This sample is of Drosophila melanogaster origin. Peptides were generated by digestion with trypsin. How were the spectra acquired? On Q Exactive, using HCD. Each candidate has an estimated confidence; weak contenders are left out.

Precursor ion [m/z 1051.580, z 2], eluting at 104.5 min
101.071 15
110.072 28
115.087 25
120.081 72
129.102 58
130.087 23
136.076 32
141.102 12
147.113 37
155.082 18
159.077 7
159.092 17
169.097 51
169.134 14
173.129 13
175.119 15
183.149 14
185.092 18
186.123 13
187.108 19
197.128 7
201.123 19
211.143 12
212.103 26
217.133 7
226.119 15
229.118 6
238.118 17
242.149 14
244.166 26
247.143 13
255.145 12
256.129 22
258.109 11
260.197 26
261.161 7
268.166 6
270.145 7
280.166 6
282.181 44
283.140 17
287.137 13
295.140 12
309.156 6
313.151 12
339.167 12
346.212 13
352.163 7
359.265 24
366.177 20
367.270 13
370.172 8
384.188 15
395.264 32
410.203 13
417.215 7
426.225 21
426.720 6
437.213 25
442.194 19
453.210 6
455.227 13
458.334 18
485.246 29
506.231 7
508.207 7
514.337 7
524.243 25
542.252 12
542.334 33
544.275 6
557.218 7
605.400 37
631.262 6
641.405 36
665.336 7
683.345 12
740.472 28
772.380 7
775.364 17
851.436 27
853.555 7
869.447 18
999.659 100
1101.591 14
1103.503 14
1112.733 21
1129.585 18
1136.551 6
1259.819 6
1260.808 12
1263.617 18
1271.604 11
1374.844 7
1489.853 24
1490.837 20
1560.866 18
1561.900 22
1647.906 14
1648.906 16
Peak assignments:
147.113,y_1+ +K
260.197,y_2+ +L
359.265,y_3+ +V
458.334,y_4+ +V
605.400,y_5+ +F
999.659,y_9+
1112.733,y_10+ +L
1259.819,y_11+ +F
1374.844,y_12+ +D
1489.853,y_13+ +D
1647.906,y_15+ +SA
287.137,b_4+
384.188,b_5+ +P
455.227,b_6+ +A
542.252,b_7+ +S
1103.503,b_12+
1271.604,b_14+ +PA
129.102,y_1-H2O+
130.087,y_1-NH3+
155.082,b_2-H2O+
212.103,b_3-H2O+
366.177,b_5-H2O+
437.213,b_6-H2O+
524.243,b_7-H2O+
226.119,int GPA
238.118,int PAS-H2O
256.129,int PAS
282.181,int LPA
283.140,int GGPA
313.151,int TGGP
346.212,int FVV
395.264,int LPAL
442.194,int PASAD
542.334,int PALIF
557.218,int PASADD
641.405,int PALIFV
120.081,immonium F
1648.906,y_15+ isotope
Candidate sequences:
1. ATGGPASADDFLPALIFVVLK	confident
Monoisotopic mass: 2101.1459 Da | Matched intensity: 52% | Source protein: Rabaptin-5-associated exchange factor for Rab5 (Rabex-5, Q9W0H9) | Position in protein: 308-328 | Protein's organism: Drosophila melanogaster | Measured neutral mass: 2101.145 Da